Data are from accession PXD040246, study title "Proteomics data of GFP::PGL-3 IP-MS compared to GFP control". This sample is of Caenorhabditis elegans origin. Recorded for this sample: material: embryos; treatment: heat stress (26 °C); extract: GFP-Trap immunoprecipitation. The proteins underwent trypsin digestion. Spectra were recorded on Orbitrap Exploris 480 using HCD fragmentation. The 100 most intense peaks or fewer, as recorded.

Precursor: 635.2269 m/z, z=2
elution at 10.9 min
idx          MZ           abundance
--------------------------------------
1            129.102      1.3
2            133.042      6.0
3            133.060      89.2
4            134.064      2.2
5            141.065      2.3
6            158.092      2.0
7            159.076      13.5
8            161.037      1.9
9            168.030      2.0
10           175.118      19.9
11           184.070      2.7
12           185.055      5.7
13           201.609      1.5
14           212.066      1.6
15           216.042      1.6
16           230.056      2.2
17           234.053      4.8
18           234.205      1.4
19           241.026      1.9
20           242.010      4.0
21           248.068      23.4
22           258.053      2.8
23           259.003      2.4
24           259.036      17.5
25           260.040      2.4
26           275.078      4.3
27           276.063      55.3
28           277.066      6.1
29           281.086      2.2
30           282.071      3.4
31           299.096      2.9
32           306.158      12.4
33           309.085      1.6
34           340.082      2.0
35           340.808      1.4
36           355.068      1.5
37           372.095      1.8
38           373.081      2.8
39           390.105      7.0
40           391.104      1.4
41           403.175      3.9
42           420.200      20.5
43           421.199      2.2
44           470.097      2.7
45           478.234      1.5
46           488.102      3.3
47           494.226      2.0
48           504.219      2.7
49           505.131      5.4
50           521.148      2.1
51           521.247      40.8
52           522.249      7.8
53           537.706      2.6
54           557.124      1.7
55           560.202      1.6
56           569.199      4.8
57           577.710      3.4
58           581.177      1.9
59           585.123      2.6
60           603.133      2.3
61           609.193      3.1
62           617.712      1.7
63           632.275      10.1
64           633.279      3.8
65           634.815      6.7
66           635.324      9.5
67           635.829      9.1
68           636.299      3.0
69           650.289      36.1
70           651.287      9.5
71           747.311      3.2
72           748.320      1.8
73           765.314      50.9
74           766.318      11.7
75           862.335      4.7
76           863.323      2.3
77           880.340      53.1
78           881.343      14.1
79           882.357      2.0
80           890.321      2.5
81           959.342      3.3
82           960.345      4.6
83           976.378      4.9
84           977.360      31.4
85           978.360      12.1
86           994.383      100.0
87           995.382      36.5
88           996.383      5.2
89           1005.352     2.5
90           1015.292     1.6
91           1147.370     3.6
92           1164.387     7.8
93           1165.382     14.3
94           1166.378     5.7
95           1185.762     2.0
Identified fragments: y1 (175.118) | y2 (306.158) | y3 (420.200) | y4 (521.247) | y5 (650.289) | y6 (765.314) | y7 (880.340) | y8 (994.383) | y9^2 (577.710) | b2 (276.063) | b3 (390.105) | b4 (505.131) | y1-NH3 (158.092) | y3-NH3 (403.175) | y4-NH3 (504.219) | y5-H2O (632.275) | y6-H2O (747.311) | y7-H2O (862.335) | y8-H2O (976.378) | y8-NH3 (977.360) | y9-NH3^2 (569.199) | b2-H2O (258.053) | b3-H2O (372.095) | b3-NH3 (373.081) | b4-NH3 (488.102) | b5-NH3 (603.133) | a2 (248.068) | internal-C[Carbamidomethyl]N (275.078) | imm(C(cam)) (133.042) | b2+i (277.066) | b3+i (391.104) | y4+i (522.249) | y5-H2O+i (633.279) | y5+i (651.287) | y6-H2O+i (748.320) | y6+i (766.318) | y7+i (881.343) | y8-NH3+i (978.360) | y8+i (995.382) | y8+2i (996.383)
Candidate: DC[Carbamidomethyl]NDDETNMR - confident
Elemental formula: C45H72N16O23S2
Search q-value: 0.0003
Protein: Eukaryotic translation initiation factor 4E-1 (ife-1, O45551)
Position in protein: 144-153
Order taken from the database: none